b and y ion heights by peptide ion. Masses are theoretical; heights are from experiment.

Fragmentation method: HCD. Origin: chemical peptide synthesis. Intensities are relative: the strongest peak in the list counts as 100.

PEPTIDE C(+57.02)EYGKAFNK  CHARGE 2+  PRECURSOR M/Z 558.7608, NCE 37
> 147.113 36 = y1;
> 261.156 42 = y2;
> 290.081 100 = b2;
> 332.692 3 = y6++;
> 408.224 32 = y3;
> 414.224 9 = y7++;
> 453.144 20 = b3;
> 478.745 1 = y8++;
> 479.261 42 = y4;
> 485.708 1 = b8++;
> 510.165 4 = b4;
> 607.356 13 = y5;
> 638.260 3 = b5;
> 664.378 48 = y6;
> 709.297 11 = b6;
> 827.441 55 = y7;
> 856.366 5 = b7;
> 956.484 8 = y8;
> 970.409 2 = b8

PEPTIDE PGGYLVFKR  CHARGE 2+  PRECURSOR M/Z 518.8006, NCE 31
> 155.081 18 = b2;
> 175.119 22 = y1;
> 212.103 23 = b3;
> 303.214 5 = y2;
> 375.166 24 = b4;
> 413.253 3 = y6++;
> 441.763 12 = y7++;
> 450.282 24 = y3;
> 470.274 20 = y8++;
> 488.250 12 = b5;
> 549.351 41 = y4;
> 587.319 7 = b6;
> 662.435 44 = y5;
> 734.387 1 = b7;
> 825.498 12 = y6;
> 862.482 1 = b8;
> 882.520 38 = y7;
> 939.541 100 = y8

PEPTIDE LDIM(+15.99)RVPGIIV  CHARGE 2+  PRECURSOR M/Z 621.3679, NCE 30
> 118.086 7 = y1;
> 229.118 9 = b2;
> 231.170 47 = y2;
> 342.202 2 = b3;
> 372.707 2 = b6++;
> 421.234 2 = b7++;
> 449.744 24 = b8++;
> 498.329 14 = y5;
> 506.286 30 = b9++;
> 507.312 1 = y9++;
> 562.828 5 = b10++;
> 645.339 8 = b5;
> 744.407 27 = b6;
> 753.498 3 = y7;
> 898.482 33 = b8;
> 900.534 6 = y8;
> 1011.566 100 = b9;
> 1124.650 9 = b10;
> 1128.645 2 = y10

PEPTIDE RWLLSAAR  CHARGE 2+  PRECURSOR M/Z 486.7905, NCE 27
> 175.119 94 = y1;
> 343.188 7 = b2;
> 404.225 8 = y4;
> 456.272 8 = b3;
> 517.309 12 = y5;
> 569.356 18 = b4;
> 630.393 27 = y6;
> 656.388 18 = b5;
> 727.425 45 = b6;
> 798.462 73 = b7;
> 816.473 100 = y7